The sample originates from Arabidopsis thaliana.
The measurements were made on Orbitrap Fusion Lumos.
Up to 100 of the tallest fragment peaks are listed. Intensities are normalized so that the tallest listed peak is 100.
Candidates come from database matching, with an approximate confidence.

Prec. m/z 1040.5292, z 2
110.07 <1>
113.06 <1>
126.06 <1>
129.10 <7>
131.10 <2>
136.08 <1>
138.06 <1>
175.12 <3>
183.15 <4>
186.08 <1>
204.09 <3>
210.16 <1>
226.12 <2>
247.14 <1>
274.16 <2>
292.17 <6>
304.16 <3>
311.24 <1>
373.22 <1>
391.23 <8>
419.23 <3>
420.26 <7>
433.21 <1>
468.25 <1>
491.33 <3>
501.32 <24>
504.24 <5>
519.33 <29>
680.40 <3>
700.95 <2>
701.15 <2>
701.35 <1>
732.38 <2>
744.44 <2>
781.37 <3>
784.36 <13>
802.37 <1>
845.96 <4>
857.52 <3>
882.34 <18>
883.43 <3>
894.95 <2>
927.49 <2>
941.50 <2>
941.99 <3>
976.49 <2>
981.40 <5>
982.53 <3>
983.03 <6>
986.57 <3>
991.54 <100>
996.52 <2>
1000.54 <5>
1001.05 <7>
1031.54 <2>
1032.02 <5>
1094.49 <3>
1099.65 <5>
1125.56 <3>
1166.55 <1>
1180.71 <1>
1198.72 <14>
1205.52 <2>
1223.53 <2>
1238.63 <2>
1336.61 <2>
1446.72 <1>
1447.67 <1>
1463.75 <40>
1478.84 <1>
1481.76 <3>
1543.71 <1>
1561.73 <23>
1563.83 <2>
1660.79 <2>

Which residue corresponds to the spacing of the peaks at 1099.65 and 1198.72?
The residue mass of valine (V) is 99.07, which matches the gap of 99.07.

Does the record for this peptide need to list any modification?
Yes, it bears phosphorylation on S13.

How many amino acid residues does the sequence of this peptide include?
It has 17 residues.

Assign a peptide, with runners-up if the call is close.
KYKVPQLEIVPNS[Phospho]AEER, probability 99%

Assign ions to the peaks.
y1 at 175.12, y2 at 304.16, y3 at 433.21, y4 at 504.24, y7 at 882.34, y8 at 981.40, y9 at 1094.49, y10 at 1223.53, y11 at 1336.61, y13 at 1561.73, y13(2+) at 781.37, y14 at 1660.79, y15(2+) at 894.95, y16(2+) at 976.49, b2 at 292.17, b3 at 420.26, b4 at 519.33, b6 at 744.44, b7 at 857.52, b8 at 986.57, b9 at 1099.65, b10 at 1198.72, y7-H3PO4 at 784.36, y8-H3PO4 at 883.43, y9-H3PO4 at 996.52, y10-H3PO4 at 1125.56, y10-H2O at 1205.52, y11-H3PO4 at 1238.63, y13-H3PO4 at 1463.75, y13-H2O at 1543.71, y13-H3PO4(2+) at 732.38, y15-H3PO4(2+) at 845.96, y16-H3PO4(2+) at 927.49, b2-H2O at 274.16, b4-H2O at 501.32, b10-H2O at 1180.71, b13-H3PO4 at 1478.84, a4 at 491.33, prec-H3PO4(2+) at 991.54, prec-NH3(2+) at 1032.02, internal PQ at 226.12, internal YKV at 391.23, internal PQLE at 468.25, internal PQLEIV at 680.40, Y immonium at 136.08

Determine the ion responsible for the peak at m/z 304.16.
That's y2 at m/z 304.16, in other words the last 2 residues (ER), charge 1+.

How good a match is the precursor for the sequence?
The calculated m/z comes out at 1040.5274, for an error of +1.8 ppm.

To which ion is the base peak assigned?
It is prec-H3PO4(2+) at m/z 991.54: the whole peptide after loss of phosphoric acid.

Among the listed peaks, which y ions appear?
y1, y2, y3, y4, y7, y8, y9, y10, y11, y13, y14, y15 and y16.